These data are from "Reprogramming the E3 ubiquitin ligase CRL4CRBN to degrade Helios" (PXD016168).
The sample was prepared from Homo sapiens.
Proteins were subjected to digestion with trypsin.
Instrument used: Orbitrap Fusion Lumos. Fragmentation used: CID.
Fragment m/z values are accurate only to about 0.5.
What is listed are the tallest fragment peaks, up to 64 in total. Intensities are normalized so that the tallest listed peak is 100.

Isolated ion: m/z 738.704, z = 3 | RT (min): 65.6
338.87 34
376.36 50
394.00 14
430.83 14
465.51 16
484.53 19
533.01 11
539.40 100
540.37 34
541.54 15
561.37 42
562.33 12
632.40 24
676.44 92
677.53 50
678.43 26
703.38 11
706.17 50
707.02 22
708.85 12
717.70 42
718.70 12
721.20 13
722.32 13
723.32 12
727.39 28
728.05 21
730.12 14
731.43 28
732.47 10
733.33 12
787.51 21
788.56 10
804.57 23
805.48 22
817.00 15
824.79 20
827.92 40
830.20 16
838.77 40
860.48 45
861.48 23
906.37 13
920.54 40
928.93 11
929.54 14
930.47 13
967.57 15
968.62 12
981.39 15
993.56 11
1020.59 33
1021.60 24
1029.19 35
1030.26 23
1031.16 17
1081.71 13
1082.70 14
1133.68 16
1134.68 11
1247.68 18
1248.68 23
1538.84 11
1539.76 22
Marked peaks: 376.36 is y1 +K[TMT6plex] | 539.40 is y2 +Y | 676.44 is y3 +H | 338.87 is y3 2+ | 804.57 is y4 +Q | 967.57 is y5 +Y | 484.53 is y5 2+ | 1081.71 is y6 +N | 928.93 is y13 2+ | 561.37 is b3 +[TMT6plex]-ESD | 632.40 is b4 +A | 731.43 is b5 +V | 860.48 is b6 +E | 1020.59 is b7 +C[Carbamidomethyl] | 1133.68 is b8 +L | 1247.68 is b9 +N | 706.17 is b10 2+ +Y | 1538.84 is b11 +Q | 838.77 is b12 2+ +H | 787.51 is y4-NH3 | 540.37 is y2 isotope | 562.33 is b3 isotope | 677.53 is y3 isotope | 732.47 is b5 isotope | 788.56 is y4-NH3 isotope | 861.48 is b6 isotope | 1021.60 is b7 isotope | 1134.68 is b8 isotope
Suggested sequence: [TMT6plex]-ESDAVEC[Carbamidomethyl]LNYQHYK[TMT6plex] (confidence 99%)
Molecular formula: C91[13C]8H150N22[15N]2O31S; Calculated monoisotopic mass: 2213.0829 Da; Matched intensity: 56%; Protein's organism: Homo sapiens; Neutral mass: 2213.090 Da; Peptide ends: one end was not made by the enzyme; Residues whose order the peaks leave open: S2-D3